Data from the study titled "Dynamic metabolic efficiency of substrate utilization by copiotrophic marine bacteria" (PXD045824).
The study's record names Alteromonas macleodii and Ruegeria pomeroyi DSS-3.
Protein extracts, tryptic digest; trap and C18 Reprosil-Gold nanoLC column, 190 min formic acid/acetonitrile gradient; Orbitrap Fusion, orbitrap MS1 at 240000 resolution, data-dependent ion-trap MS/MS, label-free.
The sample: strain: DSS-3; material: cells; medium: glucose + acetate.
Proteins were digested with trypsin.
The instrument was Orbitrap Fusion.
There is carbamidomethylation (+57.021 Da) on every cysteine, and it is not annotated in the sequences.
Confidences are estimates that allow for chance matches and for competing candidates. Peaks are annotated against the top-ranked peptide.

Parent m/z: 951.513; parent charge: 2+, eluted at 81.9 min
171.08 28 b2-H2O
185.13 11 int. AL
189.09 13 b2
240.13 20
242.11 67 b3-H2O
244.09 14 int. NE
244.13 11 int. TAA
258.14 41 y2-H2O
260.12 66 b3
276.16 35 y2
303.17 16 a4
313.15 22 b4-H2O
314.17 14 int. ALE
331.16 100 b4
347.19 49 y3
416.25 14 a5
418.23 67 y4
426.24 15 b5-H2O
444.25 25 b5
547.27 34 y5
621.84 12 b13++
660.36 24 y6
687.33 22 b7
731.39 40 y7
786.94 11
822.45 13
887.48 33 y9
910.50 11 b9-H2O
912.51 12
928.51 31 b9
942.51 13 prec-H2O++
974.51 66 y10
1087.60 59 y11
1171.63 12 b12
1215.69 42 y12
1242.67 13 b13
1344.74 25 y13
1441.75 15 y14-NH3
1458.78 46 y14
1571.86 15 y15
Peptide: STAALNEKLSGVALEAAEK
Probability correct: 99%
Could also be: none
Molecular formula: C81H140N22O30 | Theoretical neutral mass: 1901.0106 Da | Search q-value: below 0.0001 | Protein match: Phasin, PhaP (phaP, Q5LTW7) | Observed mass: 1901.011 Da | Residues the ladder does not order: S1-T2, G11-V12, E18-K19